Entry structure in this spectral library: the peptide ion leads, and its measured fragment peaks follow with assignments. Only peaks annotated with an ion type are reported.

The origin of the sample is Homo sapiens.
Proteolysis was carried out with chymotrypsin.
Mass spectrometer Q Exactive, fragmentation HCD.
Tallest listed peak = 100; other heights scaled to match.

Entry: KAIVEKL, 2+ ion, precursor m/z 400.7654
132.102 62 y1
182.129 11 b2-H2O
183.113 42 b2-NH3
200.139 32 b2
243.172 11 y2-NH3
260.197 100 y2
284.197 28 int(AIV)
295.213 14 b3-H2O
296.196 28 b3-NH3
313.223 29 b3
342.203 16 int(IVE)
357.214 13 int(VEK)
371.230 29 y3-H2O
389.239 46 y3
392.253 69 parent-NH3^2+
395.267 13 b4-NH3
412.292 31 b4
413.240 26 int(AIVE)
488.307 58 y4
513.341 12 a5
524.311 21 b5-NH3
541.334 60 b5
601.392 63 y5
654.418 25 y6-H2O
669.430 28 b6
672.427 90 y6
Probability correct: 99%

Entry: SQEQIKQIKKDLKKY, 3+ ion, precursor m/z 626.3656
136.076 43 immonium Y
182.081 54 y1
199.072 18 b2-NH3
216.098 100 b2
310.176 48 y2
345.140 14 b3
473.200 14 b4
485.310 13 int(IKKD)
551.357 14 y4
554.666 15 y13^3+
620.695 43 parent-NH3^3+
646.411 17 y10^2+
663.873 15 b11^2+
702.952 16 y11^2+
703.454 17 y11^2+ isotope
720.413 21 b12^2+
758.467 15 y12-NH3^2+
766.986 26 y12^2+
784.461 45 b13^2+
794.476 23 y6
822.498 23 y13-H2O^2+
822.999 27 y13-H2O^2+ isotope
831.502 100 y13^2+
955.520 15 b8
Probability correct: 99%

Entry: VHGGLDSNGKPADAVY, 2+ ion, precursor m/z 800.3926
182.081 6 y1
209.140 18 a2
237.134 100 b2
284.124 27 int(PAD)
294.156 13 b3
351.177 7 b4
355.161 28 int(PADA)
382.172 6 b8-NH3^2+
454.230 21 int(PADAV)
464.262 9 b5
579.288 11 b6
625.302 13 y12^2+
635.303 16 y6
660.319 7 b14^2+
666.322 6 b7
780.359 6 b8
837.389 6 b9
948.456 5 b10-NH3
949.457 6 b10-NH3 isotope
965.475 13 b10
1363.653 9 y14
Probability correct: 99%

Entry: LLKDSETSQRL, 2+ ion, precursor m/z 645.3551
199.180 37 a2
227.175 10 b2
242.186 9 int(LK)
244.129 6 int(KD)
470.297 11 b4
503.293 9 y4
523.269 9 y9-H2O^2+
523.761 13 y9-NH3^2+
532.272 100 y9^2+
579.812 6 b10^2+
588.814 36 y10^2+
604.341 18 y5
733.383 12 y6
820.415 47 y7
917.436 5 y8-H2O
918.423 3 y8-NH3
935.442 91 y8
1045.518 3 y9-H2O
1046.518 3 y9-NH3
1063.537 46 y9
1176.619 3 y10
Probability correct: 99%